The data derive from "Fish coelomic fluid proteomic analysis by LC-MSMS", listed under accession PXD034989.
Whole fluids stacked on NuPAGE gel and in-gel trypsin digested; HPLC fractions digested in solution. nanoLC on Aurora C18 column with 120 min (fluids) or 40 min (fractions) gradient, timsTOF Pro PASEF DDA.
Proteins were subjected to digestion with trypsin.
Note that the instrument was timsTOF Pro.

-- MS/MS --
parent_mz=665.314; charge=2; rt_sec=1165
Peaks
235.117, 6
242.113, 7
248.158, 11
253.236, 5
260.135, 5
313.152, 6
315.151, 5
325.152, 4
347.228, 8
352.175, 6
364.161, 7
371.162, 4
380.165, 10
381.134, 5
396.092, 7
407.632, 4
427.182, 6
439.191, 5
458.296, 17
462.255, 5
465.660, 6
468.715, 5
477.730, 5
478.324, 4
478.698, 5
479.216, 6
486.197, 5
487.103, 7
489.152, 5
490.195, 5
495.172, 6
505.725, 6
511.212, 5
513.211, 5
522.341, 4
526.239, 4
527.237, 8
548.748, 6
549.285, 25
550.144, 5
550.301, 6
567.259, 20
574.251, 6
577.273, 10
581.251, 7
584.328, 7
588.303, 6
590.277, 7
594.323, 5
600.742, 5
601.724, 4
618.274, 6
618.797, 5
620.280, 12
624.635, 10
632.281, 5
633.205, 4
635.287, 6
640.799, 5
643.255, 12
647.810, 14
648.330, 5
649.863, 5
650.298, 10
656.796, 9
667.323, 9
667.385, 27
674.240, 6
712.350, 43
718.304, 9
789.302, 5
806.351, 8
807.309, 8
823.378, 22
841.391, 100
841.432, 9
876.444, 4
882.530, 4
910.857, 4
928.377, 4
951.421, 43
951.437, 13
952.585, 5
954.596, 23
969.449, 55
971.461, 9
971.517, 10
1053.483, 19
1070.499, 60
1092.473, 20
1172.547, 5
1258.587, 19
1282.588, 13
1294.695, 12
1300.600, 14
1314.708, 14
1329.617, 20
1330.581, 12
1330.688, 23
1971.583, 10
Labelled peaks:
- y3 +LSK, 347.23
- y4 +D, 462.26
- y5 +S, 549.29
- y6 +Y, 712.35
- y7 +E, 841.39
- y8 +Q, 969.45
- y9 +T, 1070.50
- y11 +ST, 1258.59
- b6, 618.27
- y7-H2O, 823.38
- y8-H2O, 951.44
- y9-NH3++, 527.24
- y10-H2O++, 577.27
- b3-H2O, 242.11
- a6, 590.28
- p-NH3++, 656.80
- p, 1329.62
- int(YSDL), 479.22
- int(EYSD), 495.17
Leading candidate: ASTTQEYSDLSK
Confidence: 0.99
PTMs: none
Chemical formula: C55H88N14O24
Calculated mass: 1328.6096 Da
Bonds covered: 8 of 11
Measured neutral mass: 1328.613 Da